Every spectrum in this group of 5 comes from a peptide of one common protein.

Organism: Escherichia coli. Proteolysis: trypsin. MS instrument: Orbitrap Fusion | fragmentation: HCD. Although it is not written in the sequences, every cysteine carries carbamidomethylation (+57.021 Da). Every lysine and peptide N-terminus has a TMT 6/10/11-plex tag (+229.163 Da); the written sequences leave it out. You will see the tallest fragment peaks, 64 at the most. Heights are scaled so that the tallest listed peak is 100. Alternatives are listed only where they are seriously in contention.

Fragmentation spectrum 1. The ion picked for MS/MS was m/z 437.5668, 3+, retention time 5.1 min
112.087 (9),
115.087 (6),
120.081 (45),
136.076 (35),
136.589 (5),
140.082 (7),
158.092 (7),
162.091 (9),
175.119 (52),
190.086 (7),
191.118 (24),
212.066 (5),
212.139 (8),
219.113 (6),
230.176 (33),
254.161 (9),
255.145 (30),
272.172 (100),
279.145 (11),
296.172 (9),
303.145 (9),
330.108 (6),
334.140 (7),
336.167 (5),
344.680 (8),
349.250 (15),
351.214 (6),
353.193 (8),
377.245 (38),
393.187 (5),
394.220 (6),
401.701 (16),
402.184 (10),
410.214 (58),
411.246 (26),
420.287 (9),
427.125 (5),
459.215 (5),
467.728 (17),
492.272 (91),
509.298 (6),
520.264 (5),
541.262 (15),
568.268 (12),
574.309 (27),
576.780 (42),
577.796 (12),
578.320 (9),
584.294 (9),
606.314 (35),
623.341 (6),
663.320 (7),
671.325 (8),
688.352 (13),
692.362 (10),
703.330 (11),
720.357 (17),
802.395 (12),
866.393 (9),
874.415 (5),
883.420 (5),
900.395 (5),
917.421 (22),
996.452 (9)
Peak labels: 175.119 y1 | 272.172 y2 | 136.589 y2++ | 296.172 y4++ | 353.193 y5++ | 410.214 y6++ | 467.728 y7++ | 606.314 b3 | 720.357 b4 | 883.420 b5 | 520.264 b6++ | 158.092 y1-NH3 | 254.161 y2-H2O | 255.145 y2-NH3 | 411.246 y3-NH3 | 574.309 y4-NH3 | 688.352 y5-NH3 | 344.680 y5-NH3++ | 802.395 y6-NH3 | 401.701 y6-NH3++ | 917.421 y7-NH3 | 459.215 y7-NH3++ | 703.330 b4-NH3 | 866.393 b5-NH3 | 112.087 Imm-R-NH3 | 120.081 Imm-F | 136.076 Imm-Y
Leading candidate: FDNNYRPR (confidence 0.99)

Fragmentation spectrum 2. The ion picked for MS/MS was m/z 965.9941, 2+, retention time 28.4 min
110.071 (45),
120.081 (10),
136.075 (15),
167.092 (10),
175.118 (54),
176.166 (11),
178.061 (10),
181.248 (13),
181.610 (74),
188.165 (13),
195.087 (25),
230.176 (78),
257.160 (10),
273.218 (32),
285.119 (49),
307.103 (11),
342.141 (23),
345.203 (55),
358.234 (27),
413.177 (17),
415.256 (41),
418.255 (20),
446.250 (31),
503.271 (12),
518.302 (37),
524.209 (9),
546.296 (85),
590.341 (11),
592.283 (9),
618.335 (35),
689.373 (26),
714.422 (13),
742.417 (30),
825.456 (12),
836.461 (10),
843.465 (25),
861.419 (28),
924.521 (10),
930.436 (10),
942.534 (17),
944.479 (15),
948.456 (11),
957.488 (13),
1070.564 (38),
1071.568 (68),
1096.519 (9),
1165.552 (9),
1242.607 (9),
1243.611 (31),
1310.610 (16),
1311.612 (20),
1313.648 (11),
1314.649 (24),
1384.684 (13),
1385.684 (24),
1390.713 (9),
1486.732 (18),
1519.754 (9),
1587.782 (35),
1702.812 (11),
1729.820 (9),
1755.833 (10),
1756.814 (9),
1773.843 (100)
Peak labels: 175.118 y1 | 836.461 y8 | 1070.564 y10 | 1242.607 y12 | 1313.648 y13 | 1384.684 y14 | 345.203 b1 | 446.250 b2 | 618.335 b4 | 689.373 b5 | 861.419 b7 | 948.456 b8 | 1310.610 b12 | 257.160 y2-NH3 | 930.436 b8-H2O | 418.255 a2 | 590.341 a4 | 957.488 parent-NH3++ | 120.081 Imm-F | 136.075 Imm-Y | 1311.612 b12 isotope
Leading candidate: DTTAAGDSFSAGYLAVR (confidence 0.99)

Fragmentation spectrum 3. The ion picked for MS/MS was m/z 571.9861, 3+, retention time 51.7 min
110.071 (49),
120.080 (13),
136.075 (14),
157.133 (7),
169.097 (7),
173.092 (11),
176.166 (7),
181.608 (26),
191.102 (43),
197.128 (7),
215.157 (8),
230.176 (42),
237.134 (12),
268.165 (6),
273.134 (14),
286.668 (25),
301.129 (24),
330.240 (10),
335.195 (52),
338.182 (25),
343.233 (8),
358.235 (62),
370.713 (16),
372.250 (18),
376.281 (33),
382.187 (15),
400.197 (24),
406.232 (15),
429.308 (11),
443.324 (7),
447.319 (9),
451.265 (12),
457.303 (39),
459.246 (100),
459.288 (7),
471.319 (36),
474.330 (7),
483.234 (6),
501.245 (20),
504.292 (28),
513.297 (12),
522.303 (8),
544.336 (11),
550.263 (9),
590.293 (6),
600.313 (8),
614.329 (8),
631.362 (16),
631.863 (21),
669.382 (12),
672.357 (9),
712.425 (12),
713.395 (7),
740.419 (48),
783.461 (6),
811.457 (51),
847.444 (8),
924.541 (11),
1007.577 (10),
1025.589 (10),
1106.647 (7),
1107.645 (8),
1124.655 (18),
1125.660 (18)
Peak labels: 191.102 y2 | 590.293 y5 | 358.235 b1 | 457.303 b2 | 669.382 b4 | 740.419 b5 | 811.457 b6 | 924.541 b7 | 1025.589 b8 | 1124.655 b9 | 631.362 b10++ | 173.092 y2-H2O | 1007.577 b8-H2O | 1106.647 b9-H2O | 330.240 a1 | 429.308 a2 | 544.336 a3 | 712.425 a5 | 783.461 a6 | 338.182 internal TVH | 400.197 internal VHY | 501.245 internal TVHY | 110.071 Imm-H | 136.075 Imm-Y | 631.863 b10++ isotope | 1107.645 b9-H2O isotope | 1125.660 b9 isotope
Leading candidate: QVDPAALTVHYVTA (confidence 0.99)

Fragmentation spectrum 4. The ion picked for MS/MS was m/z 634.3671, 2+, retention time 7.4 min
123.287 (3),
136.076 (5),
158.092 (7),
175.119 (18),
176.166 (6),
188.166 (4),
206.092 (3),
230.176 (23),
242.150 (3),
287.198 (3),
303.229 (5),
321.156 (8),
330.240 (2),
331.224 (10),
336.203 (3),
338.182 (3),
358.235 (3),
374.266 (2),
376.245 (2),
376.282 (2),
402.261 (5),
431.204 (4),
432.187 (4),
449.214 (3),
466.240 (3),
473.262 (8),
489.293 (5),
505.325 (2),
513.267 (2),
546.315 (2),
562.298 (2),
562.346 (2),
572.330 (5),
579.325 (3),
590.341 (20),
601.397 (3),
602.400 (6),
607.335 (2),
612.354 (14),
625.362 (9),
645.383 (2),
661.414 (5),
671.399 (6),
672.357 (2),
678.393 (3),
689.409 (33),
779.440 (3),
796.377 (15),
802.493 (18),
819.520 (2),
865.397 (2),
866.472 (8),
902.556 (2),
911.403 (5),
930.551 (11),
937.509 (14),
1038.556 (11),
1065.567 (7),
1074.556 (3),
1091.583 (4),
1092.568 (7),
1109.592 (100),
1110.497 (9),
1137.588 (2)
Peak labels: 175.119 y1 | 338.182 y2 | 466.240 y3 | 579.325 y4 | 678.393 y5 | 779.440 y6 | 866.472 y7 | 937.509 y8 | 331.224 b1 | 402.261 b2 | 489.293 b3 | 590.341 b4 | 689.409 b5 | 802.493 b6 | 930.551 b7 | 158.092 y1-NH3 | 321.156 y2-NH3 | 449.214 y3-NH3 | 562.298 y4-NH3 | 572.330 b4-H2O | 671.399 b5-H2O | 374.266 a2 | 902.556 a7 | 625.362 parent-H2O++ | 242.150 internal IQ | 136.076 Imm-Y
Leading candidate: TASTVIQYR (confidence 0.99)

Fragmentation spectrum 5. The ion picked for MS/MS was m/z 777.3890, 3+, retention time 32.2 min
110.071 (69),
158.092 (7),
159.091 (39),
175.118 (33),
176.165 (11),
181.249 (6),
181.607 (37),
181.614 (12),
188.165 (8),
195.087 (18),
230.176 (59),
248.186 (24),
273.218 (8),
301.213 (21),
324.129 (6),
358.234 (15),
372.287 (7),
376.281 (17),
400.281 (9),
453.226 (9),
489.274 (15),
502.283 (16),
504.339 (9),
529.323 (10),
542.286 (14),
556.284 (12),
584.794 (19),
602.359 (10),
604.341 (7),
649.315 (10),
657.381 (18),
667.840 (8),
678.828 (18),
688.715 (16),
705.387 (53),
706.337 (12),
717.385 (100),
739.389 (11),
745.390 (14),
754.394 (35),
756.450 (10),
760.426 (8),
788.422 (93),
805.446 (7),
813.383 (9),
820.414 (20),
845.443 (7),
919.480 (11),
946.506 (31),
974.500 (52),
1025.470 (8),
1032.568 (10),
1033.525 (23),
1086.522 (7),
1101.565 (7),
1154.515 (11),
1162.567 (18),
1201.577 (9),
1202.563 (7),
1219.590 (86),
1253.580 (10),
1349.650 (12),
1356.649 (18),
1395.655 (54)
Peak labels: 175.118 y1 | 604.341 y5 | 705.387 y6 | 820.414 y7 | 919.480 y8 | 1033.525 y9 | 1162.567 y10 | 1219.590 y11 | 1356.649 y12 | 678.828 y12++ | 358.234 b1 | 489.274 b2 | 602.359 b3 | 717.385 b4 | 788.422 b5 | 974.500 b6 | 556.284 b7++ | 584.794 b8++ | 649.315 b9++ | 706.337 b10++ | 813.383 b12++ | 158.092 y1-NH3 | 1201.577 y11-H2O | 1202.563 y11-NH3 | 760.426 a5 | 946.506 a6 | 195.087 internal HG | 324.129 internal HGE | 110.071 Imm-H | 159.091 Imm-W
Leading candidate: QMLDAWHGENVDTSLTQR (confidence 0.99)

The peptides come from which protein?
2-dehydro-3-deoxygluconokinase (kdgK, P37647).

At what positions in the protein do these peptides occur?
QVDPAALTVHYVTA (40-53), QMLDAWHGENVDTSLTQR (62-79), FDNNYRPR (165-172), DTTAAGDSFSAGYLAVR (258-274), TASTVIQYR (290-298).

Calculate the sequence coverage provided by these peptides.
Sequence coverage: 66/309 residues, 21%.